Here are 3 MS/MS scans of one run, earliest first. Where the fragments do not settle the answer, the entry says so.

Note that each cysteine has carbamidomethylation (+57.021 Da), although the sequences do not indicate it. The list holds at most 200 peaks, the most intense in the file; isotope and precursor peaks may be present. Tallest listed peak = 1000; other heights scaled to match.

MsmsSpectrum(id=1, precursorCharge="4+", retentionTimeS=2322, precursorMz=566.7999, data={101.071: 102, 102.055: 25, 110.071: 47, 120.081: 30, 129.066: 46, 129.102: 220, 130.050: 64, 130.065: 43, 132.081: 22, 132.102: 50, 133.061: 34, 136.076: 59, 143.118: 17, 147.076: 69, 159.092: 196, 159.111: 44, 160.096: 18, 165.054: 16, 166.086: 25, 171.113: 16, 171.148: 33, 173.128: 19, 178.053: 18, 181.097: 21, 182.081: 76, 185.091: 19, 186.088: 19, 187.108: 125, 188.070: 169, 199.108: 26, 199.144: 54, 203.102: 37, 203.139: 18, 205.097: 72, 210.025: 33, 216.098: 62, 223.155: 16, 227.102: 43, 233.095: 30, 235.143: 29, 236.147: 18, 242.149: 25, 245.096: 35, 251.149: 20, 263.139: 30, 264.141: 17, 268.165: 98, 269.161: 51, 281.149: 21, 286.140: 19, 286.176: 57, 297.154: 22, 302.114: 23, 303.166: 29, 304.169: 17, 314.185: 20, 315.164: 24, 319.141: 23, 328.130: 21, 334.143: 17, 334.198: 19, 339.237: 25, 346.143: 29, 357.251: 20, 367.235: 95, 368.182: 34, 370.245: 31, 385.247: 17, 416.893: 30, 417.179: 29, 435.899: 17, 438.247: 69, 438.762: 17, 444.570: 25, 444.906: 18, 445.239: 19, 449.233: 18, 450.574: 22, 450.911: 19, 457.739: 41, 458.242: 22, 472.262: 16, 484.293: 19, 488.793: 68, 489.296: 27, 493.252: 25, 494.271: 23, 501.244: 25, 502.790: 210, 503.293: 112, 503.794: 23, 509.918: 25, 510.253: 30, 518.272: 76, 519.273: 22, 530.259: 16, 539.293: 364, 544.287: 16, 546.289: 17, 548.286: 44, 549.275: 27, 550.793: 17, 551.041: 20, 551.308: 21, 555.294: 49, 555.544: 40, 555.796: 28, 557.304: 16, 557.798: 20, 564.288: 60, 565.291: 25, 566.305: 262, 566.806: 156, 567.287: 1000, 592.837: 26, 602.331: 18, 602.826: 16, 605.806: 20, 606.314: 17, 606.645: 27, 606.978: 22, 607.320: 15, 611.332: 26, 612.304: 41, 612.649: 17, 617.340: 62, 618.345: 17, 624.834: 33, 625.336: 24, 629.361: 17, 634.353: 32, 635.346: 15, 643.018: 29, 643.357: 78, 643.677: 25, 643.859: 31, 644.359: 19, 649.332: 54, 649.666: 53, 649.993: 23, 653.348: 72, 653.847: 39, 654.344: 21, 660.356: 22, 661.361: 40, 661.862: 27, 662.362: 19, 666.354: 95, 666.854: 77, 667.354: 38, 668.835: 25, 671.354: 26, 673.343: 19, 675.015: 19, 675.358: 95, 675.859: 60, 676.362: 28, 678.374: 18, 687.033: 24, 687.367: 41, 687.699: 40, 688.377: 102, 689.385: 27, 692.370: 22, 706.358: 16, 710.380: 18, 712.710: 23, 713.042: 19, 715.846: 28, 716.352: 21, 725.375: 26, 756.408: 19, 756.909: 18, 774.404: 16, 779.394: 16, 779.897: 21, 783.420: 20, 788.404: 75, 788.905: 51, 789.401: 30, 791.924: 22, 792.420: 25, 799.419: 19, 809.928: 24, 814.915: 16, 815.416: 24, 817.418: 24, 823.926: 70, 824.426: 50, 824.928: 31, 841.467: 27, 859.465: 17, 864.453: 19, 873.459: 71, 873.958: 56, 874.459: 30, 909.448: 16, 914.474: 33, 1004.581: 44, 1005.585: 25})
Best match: GAIVRQKNHPM(ox)TPEAVKANW with an M+1 precursor
Estimated confidence: almost certain, 99%
Calculated monoisotopic mass: 2262.1692 Da; Intensity explained: 31%
Assignments: a(2)+ 101.07 | imm(E) 102.06 | imm(H) 110.07 | b(2)+ 129.07 | imm(W) 159.09 | imm(W) isotope 160.10 | y(1)+ 205.10 | b(3)+ 242.15 | y(2)-NH3+ 302.11 | int(KAN) 314.19 | y(2)+ 319.14 | int(PM(ox)T-H2O) 328.13 | int(PM(ox)T) 346.14 | int(AVKA) 370.25 | b(11)+++ 416.89 | b(12)+++ 450.57 | b(12)+++ isotope 450.91 | y(8)++ 457.74 | y(8)++ isotope 458.24 | y(4)-NH3+ 501.24 | b(9)++ 502.79 | b(9)++ isotope 503.29 | b(9)++ 2nd isotope 503.79 | y(4)+ 518.27 | y(4)+ isotope 519.27 | y(5)+ 617.34 | y(5)+ isotope 618.35 | b(11)++ 624.83 | b(11)++ isotope 625.34 | b(12)-H2O++ 666.35 | b(12)-H2O++ isotope 666.85 | b(12)-H2O++ 2nd isotope 667.35 | y(6)-NH3+ 671.35 | b(12)++ 675.36 | b(12)++ isotope 675.86 | b(12)++ 2nd isotope 676.36 | b(19)+++ 687.03 | b(19)+++ isotope 687.37 | b(19)+++ 2nd isotope 687.70 | y(6)+ 688.38 | y(6)+ isotope 689.39 | b(14)-H2O++ 779.39 | b(14)-NH3++ 779.90 | b(14)++ 788.40 | b(14)++ isotope 788.91 | b(14)++ 2nd isotope 789.40 | b(15)-H2O++ 814.92 | b(15)-NH3++ 815.42 | y(7)+ 817.42 | b(15)++ 823.93 | b(15)++ isotope 824.43 | b(15)++ 2nd isotope 824.93 | b(16)-H2O++ 864.45 | b(16)++ 873.46 | b(16)++ isotope 873.96 | b(16)++ 2nd isotope 874.46 | y(8)+ 914.47 | b(9)+ 1004.58 | b(9)+ isotope 1005.59

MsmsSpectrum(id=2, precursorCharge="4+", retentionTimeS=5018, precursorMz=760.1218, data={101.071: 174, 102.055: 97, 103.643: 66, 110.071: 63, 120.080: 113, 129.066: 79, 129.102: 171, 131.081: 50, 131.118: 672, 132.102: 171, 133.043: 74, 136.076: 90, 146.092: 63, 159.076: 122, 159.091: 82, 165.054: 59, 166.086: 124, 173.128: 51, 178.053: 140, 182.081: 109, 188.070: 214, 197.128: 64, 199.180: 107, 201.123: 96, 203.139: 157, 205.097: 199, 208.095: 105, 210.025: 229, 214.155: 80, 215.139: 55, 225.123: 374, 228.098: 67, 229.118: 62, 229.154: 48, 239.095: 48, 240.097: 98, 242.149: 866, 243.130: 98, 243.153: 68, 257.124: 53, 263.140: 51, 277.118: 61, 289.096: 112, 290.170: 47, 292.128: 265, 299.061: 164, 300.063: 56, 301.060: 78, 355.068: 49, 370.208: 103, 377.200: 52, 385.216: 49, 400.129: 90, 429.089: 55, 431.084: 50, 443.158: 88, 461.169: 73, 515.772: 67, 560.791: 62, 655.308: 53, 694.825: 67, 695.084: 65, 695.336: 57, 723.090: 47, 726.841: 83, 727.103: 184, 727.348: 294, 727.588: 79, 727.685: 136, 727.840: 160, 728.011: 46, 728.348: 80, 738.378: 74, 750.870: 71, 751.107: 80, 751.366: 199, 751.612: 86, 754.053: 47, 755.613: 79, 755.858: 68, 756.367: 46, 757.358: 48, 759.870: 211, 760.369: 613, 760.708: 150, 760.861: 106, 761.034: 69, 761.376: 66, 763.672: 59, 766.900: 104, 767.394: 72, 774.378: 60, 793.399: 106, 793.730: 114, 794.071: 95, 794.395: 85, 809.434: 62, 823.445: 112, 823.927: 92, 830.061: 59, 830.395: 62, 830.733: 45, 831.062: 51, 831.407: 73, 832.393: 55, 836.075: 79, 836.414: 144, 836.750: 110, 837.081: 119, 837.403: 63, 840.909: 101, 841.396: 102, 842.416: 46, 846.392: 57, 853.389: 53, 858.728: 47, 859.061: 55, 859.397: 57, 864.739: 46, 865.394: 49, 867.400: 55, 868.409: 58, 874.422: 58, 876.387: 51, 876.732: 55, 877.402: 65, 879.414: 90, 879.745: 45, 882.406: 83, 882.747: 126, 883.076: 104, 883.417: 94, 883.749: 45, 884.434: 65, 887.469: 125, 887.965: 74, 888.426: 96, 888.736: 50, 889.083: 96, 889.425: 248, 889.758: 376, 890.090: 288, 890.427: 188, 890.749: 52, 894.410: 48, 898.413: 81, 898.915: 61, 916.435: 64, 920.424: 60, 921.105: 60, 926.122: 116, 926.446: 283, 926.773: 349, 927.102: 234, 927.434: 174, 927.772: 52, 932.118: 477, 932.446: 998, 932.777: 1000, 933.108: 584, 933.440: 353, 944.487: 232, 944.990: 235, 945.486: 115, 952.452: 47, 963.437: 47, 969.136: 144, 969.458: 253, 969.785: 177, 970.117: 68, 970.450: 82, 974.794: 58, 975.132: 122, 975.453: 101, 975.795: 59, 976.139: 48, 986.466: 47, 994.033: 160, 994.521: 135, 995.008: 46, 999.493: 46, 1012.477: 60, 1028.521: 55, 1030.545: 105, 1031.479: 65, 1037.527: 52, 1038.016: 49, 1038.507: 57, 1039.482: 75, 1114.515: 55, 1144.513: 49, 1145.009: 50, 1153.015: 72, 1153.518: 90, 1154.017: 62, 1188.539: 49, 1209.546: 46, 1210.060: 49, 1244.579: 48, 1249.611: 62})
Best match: LQQCQVVRLDDCGLTEARCKDISSAL with an M+2 precursor
Estimated confidence: more likely than not, 80%
Alternative assignments: LQQCQ(deam)VVRLDDCGLTEARCKDISSAL with an M+1 precursor (less likely, 5%)
The extra dalton could be deamidation or an isotope peak.
Assignments (top candidate): imm(Q) 101.07 | imm(E) 102.06 | y(1)+ 132.10 | imm(C(cam)) 133.04 | y(2)+ 203.14 | a(2)+ 214.16 | b(2)-NH3+ 225.12 | b(2)+ 242.15 | b(2)+ isotope 243.15 | y(3)+ 290.17 | b(3)+ 370.21 | y(4)+ 377.20 | int(RLD) 385.22 | y(10)++ 560.79 | y(19)+++ 727.35 | y(19)+++ isotope 727.69 | b(6)+ 757.36 | y(21)+++ 793.40 | y(21)+++ isotope 793.73 | y(21)+++ 2nd isotope 794.07 | y(15)-NH3++ 832.39 | y(22)+++ 836.08 | y(22)+++ isotope 836.41 | y(22)+++ 2nd isotope 836.75 | y(22)+++ 3rd isotope 837.08 | y(15)++ 840.91 | y(23)+++ 889.43 | y(23)+++ isotope 889.76 | y(23)+++ 2nd isotope 890.09 | y(23)+++ 3rd isotope 890.43 | y(16)++ 898.41 | y(16)++ isotope 898.92 | y(24)+++ 932.12 | y(24)+++ isotope 932.45 | y(24)+++ 2nd isotope 932.78 | y(24)+++ 3rd isotope 933.11 | y(25)+++ 974.79 | y(25)+++ isotope 975.13 | b(8)-H2O+ 994.52 | y(18)++ 1012.48 | y(11)+ 1249.61

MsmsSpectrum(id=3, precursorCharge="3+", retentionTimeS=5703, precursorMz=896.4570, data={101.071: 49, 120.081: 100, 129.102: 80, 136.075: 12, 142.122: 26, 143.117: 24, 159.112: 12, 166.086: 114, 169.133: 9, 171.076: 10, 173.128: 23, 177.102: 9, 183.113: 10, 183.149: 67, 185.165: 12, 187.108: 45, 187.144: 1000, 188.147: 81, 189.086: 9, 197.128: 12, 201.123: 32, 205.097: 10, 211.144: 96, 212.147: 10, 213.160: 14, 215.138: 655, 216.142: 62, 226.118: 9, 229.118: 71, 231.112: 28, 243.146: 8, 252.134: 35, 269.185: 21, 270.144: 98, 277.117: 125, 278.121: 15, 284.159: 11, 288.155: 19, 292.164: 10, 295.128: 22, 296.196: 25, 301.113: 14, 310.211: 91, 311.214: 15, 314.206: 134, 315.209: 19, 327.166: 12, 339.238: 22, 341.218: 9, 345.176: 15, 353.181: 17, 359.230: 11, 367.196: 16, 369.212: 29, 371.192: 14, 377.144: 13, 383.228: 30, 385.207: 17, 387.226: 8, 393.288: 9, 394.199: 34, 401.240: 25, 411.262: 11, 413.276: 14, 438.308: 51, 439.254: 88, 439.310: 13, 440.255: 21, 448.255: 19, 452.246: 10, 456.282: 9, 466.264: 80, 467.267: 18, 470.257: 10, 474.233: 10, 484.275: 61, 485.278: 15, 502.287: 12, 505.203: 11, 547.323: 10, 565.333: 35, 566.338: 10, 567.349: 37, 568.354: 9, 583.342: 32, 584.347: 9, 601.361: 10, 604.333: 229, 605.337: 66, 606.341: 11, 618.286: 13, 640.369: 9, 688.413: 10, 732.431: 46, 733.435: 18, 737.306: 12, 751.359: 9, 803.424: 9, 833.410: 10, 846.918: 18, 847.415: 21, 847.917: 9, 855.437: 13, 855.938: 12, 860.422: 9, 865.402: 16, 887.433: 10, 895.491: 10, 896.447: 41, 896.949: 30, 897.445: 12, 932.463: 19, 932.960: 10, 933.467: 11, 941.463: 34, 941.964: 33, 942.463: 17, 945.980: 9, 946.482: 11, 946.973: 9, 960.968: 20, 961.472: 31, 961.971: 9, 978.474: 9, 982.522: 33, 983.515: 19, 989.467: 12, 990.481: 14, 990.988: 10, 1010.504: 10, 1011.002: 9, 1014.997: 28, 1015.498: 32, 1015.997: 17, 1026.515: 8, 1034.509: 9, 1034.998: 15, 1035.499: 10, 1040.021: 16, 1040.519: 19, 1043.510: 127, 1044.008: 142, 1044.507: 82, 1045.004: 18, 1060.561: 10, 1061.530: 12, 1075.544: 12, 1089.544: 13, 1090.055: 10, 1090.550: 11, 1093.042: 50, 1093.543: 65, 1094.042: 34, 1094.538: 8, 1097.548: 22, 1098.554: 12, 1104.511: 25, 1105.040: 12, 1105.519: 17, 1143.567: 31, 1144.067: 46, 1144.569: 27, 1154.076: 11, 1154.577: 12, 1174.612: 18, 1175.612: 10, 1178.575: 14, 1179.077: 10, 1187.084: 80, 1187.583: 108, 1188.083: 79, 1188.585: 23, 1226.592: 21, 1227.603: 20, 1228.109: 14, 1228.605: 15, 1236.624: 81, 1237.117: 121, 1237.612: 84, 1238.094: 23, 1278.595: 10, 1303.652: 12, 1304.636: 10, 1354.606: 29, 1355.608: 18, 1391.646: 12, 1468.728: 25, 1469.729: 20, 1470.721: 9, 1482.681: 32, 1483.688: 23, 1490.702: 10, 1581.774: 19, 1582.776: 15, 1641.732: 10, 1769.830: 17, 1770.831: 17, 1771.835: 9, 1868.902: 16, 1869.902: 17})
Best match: TIVSTVGFGDQINKEDSYKPIVEF with an M+1 precursor
Estimated confidence: almost certain, 99%
Calculated monoisotopic mass: 2685.3538 Da; Intensity explained: 78%
Assignments: imm(Q) 101.07 | imm(F) 120.08 | imm(Y) 136.08 | int(VS-CO) 159.11 | y(1)+ 166.09 | int(ST-H2O) 171.08 | int(TV-CO) 173.13 | int(GF-CO) 177.10 | int(TV-H2O) 183.11 | int(PI-CO) 183.15 | int(IV-CO) 185.17 | int(VS) 187.11 | a(2)+ 187.14 | a(2)+ isotope 188.15 | int(ST) 189.09 | b(2)-H2O+ 197.13 | int(TV) 201.12 | int(GF) 205.10 | int(PI) 211.14 | int(PI) isotope 212.15 | int(IV) 213.16 | b(2)+ 215.14 | b(2)+ isotope 216.14 | int(VE) 229.12 | int(NK) 243.15 | int(VST-H2O) 270.14 | y(2)-H2O+ 277.12 | y(2)-H2O+ isotope 278.12 | int(VST) 288.16 | int(YK) 292.16 | y(2)+ 295.13 | b(3)-H2O+ 296.20 | int(GDQ) 301.11 | int(PIV) 310.21 | int(PIV) isotope 311.21 | b(3)+ 314.21 | b(3)+ isotope 315.21 | int(KPI) 339.24 | int(STVG) 345.18 | int(GFGD) 377.14 | b(4)-H2O+ 383.23 | int(VSTV) 387.23 | y(3)+ 394.20 | b(4)+ 401.24 | int(KPIV) 438.31 | int(PIVE) 439.25 | int(KPIV) isotope 439.31 | int(PIVE) isotope 440.26 | b(5)-H2O+ 484.28 | b(5)-H2O+ isotope 485.28 | b(5)+ 502.29 | b(6)-H2O+ 583.34 | b(6)-H2O+ isotope 584.35 | y(5)+ 604.33 | y(5)+ isotope 605.34 | y(5)+ 2nd isotope 606.34 | b(7)-H2O+ 640.37 | y(6)+ 732.43 | y(6)+ isotope 733.44 | y(14)++ 855.44 | y(14)++ isotope 855.94 | b(17)-H2O++ 887.43 | y(16)-H2O++ 932.46 | y(16)-H2O++ isotope 932.96 | y(16)-H2O++ 2nd isotope 933.47 | y(16)++ 941.46 | y(16)++ isotope 941.96 | y(16)++ 2nd isotope 942.46 | y(8)+ 982.52 | y(17)++ 1015.00 | y(17)++ isotope 1015.50 | y(17)++ 2nd isotope 1016.00 | y(18)-H2O++ 1034.51 | y(18)-NH3++ 1035.00 | y(18)-NH3++ isotope 1035.50 | y(18)++ 1043.51 | y(18)++ isotope 1044.01 | y(18)++ 2nd isotope 1044.51 | y(18)++ 3rd isotope 1045.00 | y(19)++ 1093.04 | y(19)++ isotope 1093.54 | y(19)++ 2nd isotope 1094.04 | y(19)++ 3rd isotope 1094.54 | y(9)+ 1097.55 | y(9)+ isotope 1098.55 | y(20)++ 1143.57 | y(20)++ isotope 1144.07 | y(20)++ 2nd isotope 1144.57 | y(21)-NH3++ 1178.58 | y(21)-NH3++ isotope 1179.08 | y(21)++ 1187.08 | y(21)++ isotope 1187.58 | y(21)++ 2nd isotope 1188.08 | y(21)++ 3rd isotope 1188.59 | y(10)+ 1226.59 | y(10)+ isotope 1227.60 | y(10)+ 2nd isotope 1228.61 | y(22)++ 1236.62 | y(22)++ isotope 1237.12 | y(22)++ 2nd isotope 1237.61 | y(12)+ 1468.73 | y(12)+ isotope 1469.73 | y(12)+ 2nd isotope 1470.72

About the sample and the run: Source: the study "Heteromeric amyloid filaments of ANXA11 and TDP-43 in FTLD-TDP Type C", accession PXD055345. The biological source of the sample is Homo sapiens. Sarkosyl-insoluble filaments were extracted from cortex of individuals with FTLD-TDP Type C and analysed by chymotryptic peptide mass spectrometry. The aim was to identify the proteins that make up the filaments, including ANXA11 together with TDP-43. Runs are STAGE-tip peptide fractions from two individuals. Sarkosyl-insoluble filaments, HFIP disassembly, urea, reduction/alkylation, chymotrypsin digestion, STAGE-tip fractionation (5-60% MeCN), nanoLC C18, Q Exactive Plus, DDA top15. The sample: material: prefrontal cortex, sarkosyl-insoluble filament extract; clinical group: FTLD-TDP type C; extract: sarkosyl-insoluble, chymotrypsin digest; fraction: 1. Digestion enzyme: chymotrypsin. The peptide ions were fragmented by HCD; the mass spectrometer was Q Exactive Plus.